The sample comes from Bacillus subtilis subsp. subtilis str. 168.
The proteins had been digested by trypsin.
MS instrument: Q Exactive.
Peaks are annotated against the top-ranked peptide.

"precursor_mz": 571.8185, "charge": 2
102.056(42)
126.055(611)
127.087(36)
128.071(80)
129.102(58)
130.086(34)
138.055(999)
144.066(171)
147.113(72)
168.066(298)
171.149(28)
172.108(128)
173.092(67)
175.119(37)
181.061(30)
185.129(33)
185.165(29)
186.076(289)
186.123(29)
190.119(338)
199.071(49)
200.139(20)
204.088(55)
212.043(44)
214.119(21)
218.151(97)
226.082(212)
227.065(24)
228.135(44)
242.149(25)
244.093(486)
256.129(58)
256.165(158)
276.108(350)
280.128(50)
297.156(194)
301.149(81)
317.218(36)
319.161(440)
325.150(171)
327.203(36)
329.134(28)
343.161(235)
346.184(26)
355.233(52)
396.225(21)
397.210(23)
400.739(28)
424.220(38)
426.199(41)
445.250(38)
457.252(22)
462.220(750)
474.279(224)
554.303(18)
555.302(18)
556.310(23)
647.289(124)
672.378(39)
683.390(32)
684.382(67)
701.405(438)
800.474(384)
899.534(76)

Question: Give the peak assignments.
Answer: y1 +K at 147.113, y4 +GNR at 474.279, y6 +QV at 701.405, y7 +V at 800.474, y7(2+) at 400.739, y8 +V at 899.534, b2 +EN at 244.093, b3 +V at 343.161, y1-18 at 129.102, y1-17 at 130.086, y4-17 at 457.252, y6-17 at 684.382, b2-18 at 226.082, b2-17 at 227.065, b3-18 at 325.150, b4-18 at 424.220, a1 at 102.056, int VVQ at 327.203

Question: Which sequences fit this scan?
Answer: ENVVQVGNRK (0.99)

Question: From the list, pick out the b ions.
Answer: b2 and b3.

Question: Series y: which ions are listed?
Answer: y1, y4, y6, y7 and y8.

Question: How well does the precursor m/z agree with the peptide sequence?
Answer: Theoretical m/z 571.8175; mass error +1.8 ppm.